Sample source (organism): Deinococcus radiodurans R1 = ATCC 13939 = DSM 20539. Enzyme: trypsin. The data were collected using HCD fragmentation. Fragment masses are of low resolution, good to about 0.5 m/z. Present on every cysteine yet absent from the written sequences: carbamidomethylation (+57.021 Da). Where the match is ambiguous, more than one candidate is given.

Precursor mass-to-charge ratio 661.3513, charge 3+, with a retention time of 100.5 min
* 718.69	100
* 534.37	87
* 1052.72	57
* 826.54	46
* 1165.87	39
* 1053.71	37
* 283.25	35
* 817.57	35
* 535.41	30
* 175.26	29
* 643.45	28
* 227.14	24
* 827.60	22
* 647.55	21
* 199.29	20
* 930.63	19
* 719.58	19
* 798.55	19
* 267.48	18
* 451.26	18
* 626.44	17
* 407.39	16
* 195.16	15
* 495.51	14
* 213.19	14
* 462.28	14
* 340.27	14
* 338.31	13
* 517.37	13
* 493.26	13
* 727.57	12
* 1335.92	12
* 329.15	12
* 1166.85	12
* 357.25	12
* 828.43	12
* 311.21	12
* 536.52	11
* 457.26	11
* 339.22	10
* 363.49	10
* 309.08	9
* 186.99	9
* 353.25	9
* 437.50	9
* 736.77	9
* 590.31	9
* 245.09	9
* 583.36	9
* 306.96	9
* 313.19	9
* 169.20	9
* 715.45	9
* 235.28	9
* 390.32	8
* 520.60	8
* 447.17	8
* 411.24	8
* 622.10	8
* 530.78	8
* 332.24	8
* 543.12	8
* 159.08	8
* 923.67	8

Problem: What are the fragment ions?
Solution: {"718.69": "y6", "534.37": "y4", "1052.72": "b9", "826.54": "b7", "1165.87": "b10", "1053.71": "b9 isotope", "817.57": "y7", "535.41": "y4 isotope", "175.26": "y1", "827.60": "b7 isotope", "647.55": "y5", "930.63": "y8", "719.58": "y6 isotope", "798.55": "a7", "407.39": "a4", "462.28": "b8++", "338.31": "b3", "517.37": "y4-NH3", "727.57": "b6", "1335.92": "b12", "1166.85": "b10 isotope", "583.36": "b10++", "530.78": "y9++", "923.67": "b8"}

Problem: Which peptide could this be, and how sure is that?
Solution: SLHPYEVPEIVALPFDR
P(correct): 0.99

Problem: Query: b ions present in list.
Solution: b3, b6, b7, b8, b9, b10 and b12.

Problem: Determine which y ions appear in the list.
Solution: y1, y4, y5, y6, y7, y8 and y9.

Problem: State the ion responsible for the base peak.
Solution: m/z 718.69 is assigned as y6, that is, the last 6 residues (ALPFDR), charge 1+.